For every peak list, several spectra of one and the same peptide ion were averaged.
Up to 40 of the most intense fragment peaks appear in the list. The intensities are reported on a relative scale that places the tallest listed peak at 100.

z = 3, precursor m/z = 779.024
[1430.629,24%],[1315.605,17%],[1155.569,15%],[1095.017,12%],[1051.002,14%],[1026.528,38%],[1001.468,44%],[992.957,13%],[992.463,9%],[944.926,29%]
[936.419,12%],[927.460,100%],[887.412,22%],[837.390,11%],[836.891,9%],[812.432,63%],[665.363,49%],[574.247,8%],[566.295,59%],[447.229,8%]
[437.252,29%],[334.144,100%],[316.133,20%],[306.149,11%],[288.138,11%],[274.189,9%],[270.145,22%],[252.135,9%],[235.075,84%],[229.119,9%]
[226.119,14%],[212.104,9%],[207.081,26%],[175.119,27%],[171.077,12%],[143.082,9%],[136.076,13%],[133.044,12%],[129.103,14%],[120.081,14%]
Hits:
1. M(+15.99)SVLDTNKDC(+57.02)EVDFVEYVR | 99%
Chemical formula: C99H155N25O36S2; Matched intensity: 91%; Bond coverage: 16 of 18; Organism: Homo sapiens; Stretches of unproven order: M1-S2, N7-K8
Assigned peaks: 120.081 is immonium F, 133.044 is immonium C(cam), 136.076 is immonium Y, 171.077 is b2-CH4SO, 175.119 is y1, 207.081 is a2, 229.119 is int LD, 235.075 is b2, 270.145 is b3-CH4SO, 274.189 is y2, 306.149 is a3, 316.133 is b3-H2O, 334.144 is b3, 437.252 is y3, 447.229 is b4, 566.295 is y4, 665.363 is y5, 812.432 is y6, 836.891 is y13^2, 837.390 is y13^2 M+1, 887.412 is y14^2, 927.460 is y7, 936.419 is y15-NH3^2, 944.926 is y15^2, 992.463 is y16-H2O^2, 992.957 is y16-NH3^2, 1001.468 is y16^2, 1026.528 is y8, 1051.002 is y17^2, 1155.569 is y9, 1315.605 is y10, 1430.629 is y11

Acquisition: The biological material was derived from Homo sapiens. How were the ions fragmented? By HCD.